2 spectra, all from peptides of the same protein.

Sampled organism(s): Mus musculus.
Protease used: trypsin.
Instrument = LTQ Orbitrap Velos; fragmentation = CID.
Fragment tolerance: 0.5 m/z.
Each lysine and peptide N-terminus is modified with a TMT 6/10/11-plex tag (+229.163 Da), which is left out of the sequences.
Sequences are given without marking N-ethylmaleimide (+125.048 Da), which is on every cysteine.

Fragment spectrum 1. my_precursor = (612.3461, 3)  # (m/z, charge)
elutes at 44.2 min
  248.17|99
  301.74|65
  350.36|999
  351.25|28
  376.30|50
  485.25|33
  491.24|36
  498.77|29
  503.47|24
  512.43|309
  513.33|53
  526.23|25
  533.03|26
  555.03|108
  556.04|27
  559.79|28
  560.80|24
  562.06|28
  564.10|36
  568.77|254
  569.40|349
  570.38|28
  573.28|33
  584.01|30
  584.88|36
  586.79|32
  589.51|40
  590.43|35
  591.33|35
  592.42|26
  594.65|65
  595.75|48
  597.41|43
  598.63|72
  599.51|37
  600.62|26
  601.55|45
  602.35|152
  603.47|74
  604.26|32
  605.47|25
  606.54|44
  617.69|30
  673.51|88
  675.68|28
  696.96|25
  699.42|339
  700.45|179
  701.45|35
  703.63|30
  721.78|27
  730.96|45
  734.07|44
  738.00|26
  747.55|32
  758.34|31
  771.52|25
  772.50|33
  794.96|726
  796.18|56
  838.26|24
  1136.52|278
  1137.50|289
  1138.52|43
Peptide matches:
1) HCVTLDLPPEK 98%
Labelled peaks: 350.36 y4++ | 376.30 y1 | 512.43 b6++ | 568.77 b7++ | 602.35 y3 | 603.47 y3 isotope | 699.42 y4 | 700.45 y4 isotope | 1136.52 b7

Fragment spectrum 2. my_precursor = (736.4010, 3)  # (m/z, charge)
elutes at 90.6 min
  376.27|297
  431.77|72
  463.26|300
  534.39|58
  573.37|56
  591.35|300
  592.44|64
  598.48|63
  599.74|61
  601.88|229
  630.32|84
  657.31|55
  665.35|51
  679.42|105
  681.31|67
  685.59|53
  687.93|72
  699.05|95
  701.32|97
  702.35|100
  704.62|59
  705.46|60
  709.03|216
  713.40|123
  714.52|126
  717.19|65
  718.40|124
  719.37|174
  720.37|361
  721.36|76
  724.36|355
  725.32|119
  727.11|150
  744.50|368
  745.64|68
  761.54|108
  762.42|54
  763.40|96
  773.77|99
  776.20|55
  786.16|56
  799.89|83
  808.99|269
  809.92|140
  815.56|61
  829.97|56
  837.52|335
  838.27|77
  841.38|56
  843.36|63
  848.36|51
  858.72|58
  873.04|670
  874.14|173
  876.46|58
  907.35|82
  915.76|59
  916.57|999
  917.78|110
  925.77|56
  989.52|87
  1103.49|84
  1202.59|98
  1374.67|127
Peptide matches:
1) LIAAYCNVGDIEGASK 99%
Labelled peaks: 376.27 y1 | 463.26 y2 | 534.39 y3 | 573.37 y4-H2O | 591.35 y4 | 592.44 y4 isotope | 598.48 b4 | 601.88 b8++ | 630.32 b9++ | 687.93 b10++ | 702.35 y5-H2O | 720.37 y5 | 721.36 y5 isotope | 744.50 b11++ | 761.54 b5 | 762.42 b5 isotope | 799.89 b12-H2O++ | 808.99 b12++ | 815.56 y6-H2O | 837.52 b13++ | 841.38 y13++ | 873.04 b14++ | 876.46 y14++ | 907.35 b15-H2O++ | 916.57 b15++ | 989.52 b6 | 1103.49 b7 | 1202.59 b8 | 1374.67 b10

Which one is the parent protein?
Leucine-rich PPR motif-containing protein, mitochondrial (Lrpprc, Q6PB66).

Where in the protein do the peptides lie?
LIAAYCNVGDIEGASK (202-217), HCVTLDLPPEK (378-388).

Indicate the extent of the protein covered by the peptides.
Coverage by residue: 27 of 1392 (2%).